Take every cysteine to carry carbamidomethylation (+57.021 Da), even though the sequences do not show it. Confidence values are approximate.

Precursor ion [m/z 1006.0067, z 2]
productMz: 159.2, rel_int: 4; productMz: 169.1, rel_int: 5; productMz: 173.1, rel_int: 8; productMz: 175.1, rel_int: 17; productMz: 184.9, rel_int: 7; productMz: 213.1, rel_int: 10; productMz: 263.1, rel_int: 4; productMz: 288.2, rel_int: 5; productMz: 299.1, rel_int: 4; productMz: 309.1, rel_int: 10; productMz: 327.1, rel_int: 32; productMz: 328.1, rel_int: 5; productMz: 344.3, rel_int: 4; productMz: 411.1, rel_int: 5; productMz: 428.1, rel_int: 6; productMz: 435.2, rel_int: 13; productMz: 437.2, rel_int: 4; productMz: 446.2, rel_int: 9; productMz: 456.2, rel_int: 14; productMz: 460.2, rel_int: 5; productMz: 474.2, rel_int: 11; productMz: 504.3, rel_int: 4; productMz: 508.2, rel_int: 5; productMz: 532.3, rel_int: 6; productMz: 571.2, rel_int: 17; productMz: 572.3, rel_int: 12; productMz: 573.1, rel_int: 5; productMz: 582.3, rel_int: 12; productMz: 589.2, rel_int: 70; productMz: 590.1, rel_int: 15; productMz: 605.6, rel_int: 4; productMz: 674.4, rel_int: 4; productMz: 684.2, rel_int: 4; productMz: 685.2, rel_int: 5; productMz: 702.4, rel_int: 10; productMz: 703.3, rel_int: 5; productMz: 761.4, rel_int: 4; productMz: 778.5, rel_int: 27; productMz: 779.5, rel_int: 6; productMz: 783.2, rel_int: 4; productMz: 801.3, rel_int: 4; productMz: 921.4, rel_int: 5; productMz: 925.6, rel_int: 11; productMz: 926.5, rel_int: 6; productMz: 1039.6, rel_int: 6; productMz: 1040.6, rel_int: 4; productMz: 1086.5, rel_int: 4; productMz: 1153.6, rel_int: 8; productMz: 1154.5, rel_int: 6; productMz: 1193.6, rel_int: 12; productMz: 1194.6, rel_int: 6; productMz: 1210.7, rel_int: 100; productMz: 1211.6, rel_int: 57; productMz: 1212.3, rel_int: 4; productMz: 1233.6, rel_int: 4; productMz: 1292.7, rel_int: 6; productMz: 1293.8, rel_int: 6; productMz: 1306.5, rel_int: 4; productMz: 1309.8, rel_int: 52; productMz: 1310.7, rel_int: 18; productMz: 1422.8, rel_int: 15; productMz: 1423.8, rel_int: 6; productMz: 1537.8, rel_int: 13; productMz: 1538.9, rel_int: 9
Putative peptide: [+26.0157]-EGNFDLVGNNFPVFFIR - toss-up
Measured neutral mass: 2009.999 Da
Annotation:
1210.7 → y10
589.2 → b5
1211.6 → y10 13C
1309.8 → y11
327.1 → b3
778.5 → y6
1310.7 → y11 13C
571.2 → b5-H2O
175.1 → y1
1422.8 → y12
590.1 → b5 13C
456.2 → b4-H2O
435.2 → y3
1537.8 → y13
1193.6 → y10-NH3
582.3 → y4
925.6 → y7
474.2 → b4
213.1 → b2
309.1 → b3-H2O
702.4 → b6
1538.9 → y13 13C
446.2 → a4
1153.6 → y9
184.9 → a2
1423.8 → y12 13C
1154.5 → y9 13C
926.5 → y7 13C
1194.6 → y10-NH3 13C
1292.7 → y11-NH3
779.5 → y6 13C
1039.6 → y8
685.2 → b6-NH3
288.2 → y2
703.3 → b6 13C
1233.6 → b11
1040.6 → y8 13C
1086.5 → b10
801.3 → b7
674.4 → a6
684.2 → b6-H2O
299.1 → a3
761.4 → y6-NH3

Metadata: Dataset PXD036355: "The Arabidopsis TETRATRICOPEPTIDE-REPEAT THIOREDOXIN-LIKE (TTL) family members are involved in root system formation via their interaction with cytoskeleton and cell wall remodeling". Taxonomy: Arabidopsis thaliana. Sample details: material: seedlings (2-week-old); extract: anti-GFP immunoprecipitate. Cleavage enzyme: trypsin. The measurements were made on Orbitrap Fusion. Expect fragment mass errors of up to 0.5 m/z.